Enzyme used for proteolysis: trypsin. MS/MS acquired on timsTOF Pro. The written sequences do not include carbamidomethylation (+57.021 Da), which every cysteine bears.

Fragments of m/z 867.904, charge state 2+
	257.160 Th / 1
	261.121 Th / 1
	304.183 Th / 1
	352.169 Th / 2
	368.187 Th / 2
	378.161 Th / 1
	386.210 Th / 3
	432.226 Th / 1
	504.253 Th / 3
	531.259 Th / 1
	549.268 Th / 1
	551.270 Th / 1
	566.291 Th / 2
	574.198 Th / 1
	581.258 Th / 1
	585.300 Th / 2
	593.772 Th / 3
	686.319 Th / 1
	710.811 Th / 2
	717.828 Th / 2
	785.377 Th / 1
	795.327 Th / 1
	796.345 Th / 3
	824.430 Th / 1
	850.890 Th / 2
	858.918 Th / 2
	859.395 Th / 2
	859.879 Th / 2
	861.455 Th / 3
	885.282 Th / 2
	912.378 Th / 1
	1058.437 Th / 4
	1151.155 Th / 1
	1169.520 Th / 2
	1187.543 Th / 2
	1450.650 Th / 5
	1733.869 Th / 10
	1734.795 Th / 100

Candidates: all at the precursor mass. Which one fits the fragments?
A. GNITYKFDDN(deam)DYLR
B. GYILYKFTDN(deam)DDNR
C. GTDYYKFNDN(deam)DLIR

GNITYKFDDN(deam)DYLR, labeled A.

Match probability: 98%
Assigned peaks: y4 (566.291); y6 (796.345); y8 (1058.437); y9^2 (593.772); y11 (1450.650); b4 (386.210); b5 (549.268); b7 (824.430); b10 (1169.520); b4-H2O (368.187); b5-H2O (531.259); a3 (257.160); precursor-NH3^2 (859.395); precursor (1734.795)